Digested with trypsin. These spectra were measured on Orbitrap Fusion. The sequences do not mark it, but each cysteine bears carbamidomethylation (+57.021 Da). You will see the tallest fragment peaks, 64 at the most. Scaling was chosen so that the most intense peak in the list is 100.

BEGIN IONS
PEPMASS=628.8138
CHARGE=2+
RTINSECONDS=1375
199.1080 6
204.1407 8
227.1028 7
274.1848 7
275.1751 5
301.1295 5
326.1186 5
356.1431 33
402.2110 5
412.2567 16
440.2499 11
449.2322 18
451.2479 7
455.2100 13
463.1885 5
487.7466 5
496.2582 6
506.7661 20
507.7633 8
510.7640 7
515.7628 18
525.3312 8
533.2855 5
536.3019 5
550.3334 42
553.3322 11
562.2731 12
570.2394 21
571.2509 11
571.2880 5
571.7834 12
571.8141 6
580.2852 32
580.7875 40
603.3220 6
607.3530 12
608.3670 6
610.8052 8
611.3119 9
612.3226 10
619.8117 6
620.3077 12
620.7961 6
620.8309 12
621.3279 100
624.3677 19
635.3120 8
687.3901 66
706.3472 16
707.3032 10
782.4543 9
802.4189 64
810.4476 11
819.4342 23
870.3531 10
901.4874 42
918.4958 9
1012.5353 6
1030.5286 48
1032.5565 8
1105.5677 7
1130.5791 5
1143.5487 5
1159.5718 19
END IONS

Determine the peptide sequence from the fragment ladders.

Precursor neutral mass is 1255.613 Da (m/z 628.8138, charge state 2+).

y series, reading in from the C-terminus, initial value water plus a proton (19.018):
y2 274.1848: +255.1670 = a mass that would fit R + V
y4 550.3334: +276.1486 = a mass that would fit L/I + Y
y5 687.3901: +137.0567 = H
y6 802.4189: +115.0288 = D
y7 901.4874: +99.0685 = V
y8 1030.5286: +129.0412 = E
y9 1159.5718: +129.0432 = E
From the last y ion to the intact peptide (MH+): 97.05 = P

b series | from N-terminus | start H+ (1.007):
b2 227.1028: +226.0955 = a mass that would fit E + P
b3 356.1431: +129.0403 = E
b4 455.2100: +99.0669 = V
b5 570.2394: +115.0294 = D
b6 707.3032: +137.0638 = H
b7 870.3531: +163.0499 = Y
What is left from the last b ion to MH+ less water: 368.26 = a gap that this step does not resolve

Given the precursor mass, the b ion at 870.3531 and the y ion at 274.1848 break bonds that are 113.09 apart: L/I

Result: PEEVDHYL[gap 255.1670], incomplete where a mass is shown. Each L may be isoleucine.

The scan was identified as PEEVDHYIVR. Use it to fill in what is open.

VR accounts for the 255.1670 gap (calc. 255.170).
Whole peptide: calculated 1255.620 Da, measured 1255.613.

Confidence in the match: very high, 99%
Fragment assignments:
a_2	199.1080
b_2	227.1028
y_2	274.1848
int. HY	301.1295
b_3	356.1431
y_7²⁺	451.2479
b_4	455.2100
y_8-H2O²⁺	506.7661
y_8²⁺	515.7628
y_4	550.3334
b_5	570.2394
y_9-H2O²⁺	571.2880
y_9-NH3²⁺	571.7834
y_9²⁺	580.2852
y_9²⁺ iso1	580.7875
precursor-H2O²⁺	619.8117
precursor-NH3²⁺	620.3077
y_5	687.3901
b_6	707.3032
y_6	802.4189
b_7	870.3531
y_7	901.4874
y_8-H2O	1012.5353
y_8	1030.5286
y_9	1159.5718